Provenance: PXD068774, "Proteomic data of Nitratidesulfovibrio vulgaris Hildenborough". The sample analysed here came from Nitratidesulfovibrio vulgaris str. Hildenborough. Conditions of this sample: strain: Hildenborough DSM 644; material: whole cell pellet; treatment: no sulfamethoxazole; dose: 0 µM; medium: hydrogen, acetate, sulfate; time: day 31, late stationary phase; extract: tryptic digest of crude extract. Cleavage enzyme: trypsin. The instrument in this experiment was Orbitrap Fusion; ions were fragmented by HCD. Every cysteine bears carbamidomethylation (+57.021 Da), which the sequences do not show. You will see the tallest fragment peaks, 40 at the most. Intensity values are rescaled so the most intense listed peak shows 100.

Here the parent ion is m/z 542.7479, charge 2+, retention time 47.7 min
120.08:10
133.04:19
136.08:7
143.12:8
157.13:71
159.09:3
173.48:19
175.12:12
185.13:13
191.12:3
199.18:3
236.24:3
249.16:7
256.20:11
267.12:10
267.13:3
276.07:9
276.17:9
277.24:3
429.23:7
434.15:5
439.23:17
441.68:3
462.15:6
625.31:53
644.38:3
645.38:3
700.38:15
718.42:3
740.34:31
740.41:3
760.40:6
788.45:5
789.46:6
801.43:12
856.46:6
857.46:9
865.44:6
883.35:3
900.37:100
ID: AICDWYTR
ID confidence: high, 99%
Competing matches: none in contention
Modifications: only the fixed ones
Molecular formula: C48H69N13O14S
Calculated mass: 1083.4808 Da
Error: +0.4 ppm
Explained intensity: 68%
Bonds covered: 6 of 7
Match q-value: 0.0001
Protein: Aminotransferase (DVU_0891, Q72DN8)
Location: 78-85
Organism: Nitratidesulfovibrio vulgaris
Order not shown by the fragments: A1-I2
Ions assigned: 133.04 -> C(cam) immonium | 136.08 -> Y immonium | 157.13 -> a2 | 159.09 -> W immonium | 175.12 -> y1 | 185.13 -> b2 | 276.07 -> internal-CD | 276.17 -> y2 | 439.23 -> y3 | 441.68 -> y6-H2O^2 | 462.15 -> internal-CDW | 625.31 -> y4 | 740.34 -> y5 | 883.35 -> y6-NH3 | 900.37 -> y6